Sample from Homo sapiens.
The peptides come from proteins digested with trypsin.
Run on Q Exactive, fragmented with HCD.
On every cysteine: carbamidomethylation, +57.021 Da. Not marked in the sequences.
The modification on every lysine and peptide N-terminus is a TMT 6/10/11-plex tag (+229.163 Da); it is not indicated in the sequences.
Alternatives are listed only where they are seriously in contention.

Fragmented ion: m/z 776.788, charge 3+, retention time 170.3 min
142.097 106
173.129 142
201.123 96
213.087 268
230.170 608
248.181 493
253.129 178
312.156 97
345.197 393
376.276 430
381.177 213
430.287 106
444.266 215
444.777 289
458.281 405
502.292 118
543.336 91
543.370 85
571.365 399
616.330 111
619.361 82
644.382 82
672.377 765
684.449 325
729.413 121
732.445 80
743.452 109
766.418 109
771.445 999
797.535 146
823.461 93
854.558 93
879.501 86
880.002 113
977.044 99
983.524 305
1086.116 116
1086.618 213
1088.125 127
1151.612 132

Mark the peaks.
mz,ion
376.28,y1
619.36,y3
732.45,y4
444.78,y5²⁺
502.29,y6²⁺
766.42,y12²⁺
879.50,y14²⁺
345.20,b1
458.28,b2
571.37,b3
684.45,b4
797.54,b5
854.56,b6
977.04,b16²⁺
430.29,a2
543.37,a3
230.17,cleaved tag
880.00,y14²⁺ 13C

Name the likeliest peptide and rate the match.
DLILLGATAVEDRLQDK
Confidence in the match: very high

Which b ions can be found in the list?
b1, b2, b3, b4, b5, b6 and b16.